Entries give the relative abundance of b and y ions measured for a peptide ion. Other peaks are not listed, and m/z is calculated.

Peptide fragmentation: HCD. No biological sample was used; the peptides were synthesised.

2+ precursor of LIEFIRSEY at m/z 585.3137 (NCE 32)
182.081=0.07 [y1]
227.175=0.20 [b2]
356.218=0.05 [b3]
503.286=0.01 [b4]
554.257=0.09 [y4]
667.341=0.13 [y5]
772.472=0.01 [b6]
814.409=0.33 [y6]
943.452=1.00 [y7]
1056.536=0.10 [y8]

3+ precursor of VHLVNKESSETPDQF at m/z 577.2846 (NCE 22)
166.086=0.69 [y1]
237.135=0.13 [b2]
294.145=0.08 [y2]
350.219=0.07 [b3]
410.737=0.01 [b7++]
449.287=0.05 [b4]
454.253=0.05 [b8++]
497.769=0.02 [b9++]
506.225=0.12 [y4]
562.291=0.20 [b10++]
563.330=0.02 [b5]
607.272=0.02 [y5]
612.815=1.00 [b11++]
661.341=0.04 [b12++]
718.854=0.73 [b13++]
782.884=0.87 [b14++]
1123.574=0.02 [b10]
1224.622=0.05 [b11]

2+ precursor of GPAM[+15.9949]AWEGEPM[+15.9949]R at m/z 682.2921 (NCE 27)
155.081=0.22 [b2]
175.119=0.13 [y1]
226.119=0.35 [b3]
373.154=0.47 [b4]
419.207=0.90 [y3]
444.191=0.27 [b5]
548.250=0.11 [y4]
569.736=0.21 [y9++]
605.271=0.88 [y5]
630.270=0.35 [b6]
653.781=0.18 [y11++]
734.314=0.78 [y6]
759.313=0.23 [b7]
920.393=1.00 [y7]
945.377=0.20 [b9]
991.430=0.89 [y8]
1138.466=0.23 [y9]
1209.503=0.18 [y10]